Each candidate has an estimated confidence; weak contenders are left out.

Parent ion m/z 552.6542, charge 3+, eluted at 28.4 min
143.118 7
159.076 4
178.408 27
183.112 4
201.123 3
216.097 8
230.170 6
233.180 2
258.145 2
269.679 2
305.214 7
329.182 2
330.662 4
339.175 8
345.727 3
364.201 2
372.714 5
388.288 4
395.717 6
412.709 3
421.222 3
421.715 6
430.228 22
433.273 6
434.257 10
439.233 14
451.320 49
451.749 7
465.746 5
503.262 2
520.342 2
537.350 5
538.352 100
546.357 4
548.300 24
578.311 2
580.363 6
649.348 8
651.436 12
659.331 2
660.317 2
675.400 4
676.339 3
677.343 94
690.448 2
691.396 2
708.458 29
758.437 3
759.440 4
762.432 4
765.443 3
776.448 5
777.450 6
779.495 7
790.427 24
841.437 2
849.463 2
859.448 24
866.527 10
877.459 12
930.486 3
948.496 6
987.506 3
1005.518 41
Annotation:
y1+ +K[+304.2071]: 451.32
y2+ +S: 538.35
y2++: 269.68
y3+ +L: 651.44
y4+ +G: 708.46
y5+ +A: 779.50
y6+ +S: 866.53
b1+ +[+304.2071]-E: 434.26
b2+ +N: 548.30
b3+ +E: 677.34
b4+ +L: 790.43
b5+ +S: 877.46
b6+ +A: 948.50
b7+ +G: 1005.52
y2-H2O+: 520.34
y4-H2O+: 690.45
y4-H2O++: 345.73
b3-H2O+: 659.33
b3-NH3+: 660.32
b5-H2O+: 859.45
b6-H2O+: 930.49
b7-H2O+: 987.51
a3+: 649.35
a4+: 762.43
a5+: 849.46
SA internal: 159.08
LS-H2O internal: 183.11
LS internal: 201.12
SAG internal: 216.10
GLS internal: 258.15
LSAG internal: 329.18
whole tag: 305.21
Plausible peptides:
1) [+304.2071]-ENELSAGLSK[+304.2071] | very high, 99%
PTMs: a TMTpro tag on the N-terminus and a TMTpro tag on K10 | Molecular formula: C59[13C]14H124N14[15N]4O24 | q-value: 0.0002 | Protein's organism: Homo sapiens | Residues the ladder does not order: none

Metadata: Taxonomy: Homo sapiens. Experimental condition: strain: HCT116; material: cell lysate; extract: soluble fraction after 48-58 °C heat gradient; multiplexed treatments: water control, O-acetyl-ADP-ribose, ADP-ribose, nicotinamide, NAD, AMP (1 mM each). Proteins were cut into peptides with trypsin. Mass spectrometer: Orbitrap Fusion Lumos. Fragmentation method: HCD.